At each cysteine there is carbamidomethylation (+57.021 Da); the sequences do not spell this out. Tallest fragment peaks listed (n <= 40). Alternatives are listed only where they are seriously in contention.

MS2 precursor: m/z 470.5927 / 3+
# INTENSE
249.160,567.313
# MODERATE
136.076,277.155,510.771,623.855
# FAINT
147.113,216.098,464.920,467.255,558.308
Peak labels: {"y1 +K": 147.113, "y8++": 467.255, "y9++ +S": 510.771, "y10++ +I": 567.313, "y11++ +L": 623.855, "b2 +YL": 277.155, "y10-H2O++": 558.308, "a2": 249.160, "parent-NH3+++": 464.920, "immonium Y": 136.076}
Possible identities:
1. YLISNSKDQTIK: 90%
Modified residues: none | Molecular formula: C62H104N16O21 | Monoisotopic mass: 1408.7562 Da | Mass error: +0.1 ppm | Matched intensity: 99% | Bond coverage: 5 of 11 | Residues whose order the peaks leave open: N5-I11

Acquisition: The sample: run type: standard. For these spectra the fragmentation method was HCD. Sample: chemically synthesised peptides.